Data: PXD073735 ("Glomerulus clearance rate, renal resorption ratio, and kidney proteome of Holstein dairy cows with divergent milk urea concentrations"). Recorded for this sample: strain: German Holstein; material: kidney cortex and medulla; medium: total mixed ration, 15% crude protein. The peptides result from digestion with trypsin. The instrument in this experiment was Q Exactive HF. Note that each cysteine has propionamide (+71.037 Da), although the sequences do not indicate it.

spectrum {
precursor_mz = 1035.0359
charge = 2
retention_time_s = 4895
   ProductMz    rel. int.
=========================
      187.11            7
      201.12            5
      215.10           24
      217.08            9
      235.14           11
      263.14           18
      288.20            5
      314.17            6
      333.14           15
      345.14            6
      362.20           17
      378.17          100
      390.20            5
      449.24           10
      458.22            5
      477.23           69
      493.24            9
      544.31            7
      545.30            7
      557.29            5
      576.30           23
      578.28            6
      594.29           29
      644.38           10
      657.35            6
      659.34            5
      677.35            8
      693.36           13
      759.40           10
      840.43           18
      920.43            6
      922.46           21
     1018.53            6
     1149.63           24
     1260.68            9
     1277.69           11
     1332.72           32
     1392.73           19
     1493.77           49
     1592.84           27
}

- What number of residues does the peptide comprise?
  The peptide has 18 residues.

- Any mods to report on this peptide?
  No modifications to list.

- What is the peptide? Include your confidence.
  1. DVYVVTDQIPVFVTMSQK	99%

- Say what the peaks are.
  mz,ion
378.17,b3
477.23,b4
1493.77,y13
594.29,y5
1592.84,y14
1149.63,y10
215.10,b2
576.30,b5
922.46,y8-NH3
1392.73,y12
263.14,int. VY
840.43,y7
362.20,y3
693.36,y6
1277.69,y11
235.14,int. VY-CO
449.24,a4
217.08,int. TD
493.24,y4
677.35,b6
544.31,int. PVFVT
187.11,a2
920.43,b8
345.14,int. TDQ
1018.53,y9-H2O
659.34,b6-H2O
458.22,int. TDQI
201.12,int. VT